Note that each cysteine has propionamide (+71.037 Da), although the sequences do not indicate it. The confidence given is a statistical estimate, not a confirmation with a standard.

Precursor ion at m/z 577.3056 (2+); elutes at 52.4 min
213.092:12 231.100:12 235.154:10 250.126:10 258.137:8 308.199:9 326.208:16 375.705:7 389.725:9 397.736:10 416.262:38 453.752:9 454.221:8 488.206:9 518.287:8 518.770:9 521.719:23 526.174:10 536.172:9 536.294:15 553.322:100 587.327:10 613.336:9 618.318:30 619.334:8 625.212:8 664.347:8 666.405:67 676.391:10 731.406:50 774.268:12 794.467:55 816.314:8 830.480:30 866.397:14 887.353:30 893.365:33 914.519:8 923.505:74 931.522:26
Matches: {"TEEQIHQIR": "very strong"}
Mods: none | Monoisotopic mass: 1152.5887 Da | Matched intensity: 48% | Bonds covered: 6 of 8 | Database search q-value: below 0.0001
Peaks accounted for:
231.100 b2
397.736 y6 2+
416.262 y3
453.752 y7-NH3 2+
488.206 b4
536.294 y4-NH3
553.322 y4
666.405 y5
794.467 y6
866.397 b7
923.505 y7

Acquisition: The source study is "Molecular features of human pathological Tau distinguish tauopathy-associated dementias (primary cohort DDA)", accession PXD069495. Species: Homo sapiens. Sample details: material: cerebral cortex; clinical group: chronic traumatic encephalopathy; extract: sarkosyl-insoluble fraction. Digestion protease: trypsin. The spectra were recorded on timsTOF Pro.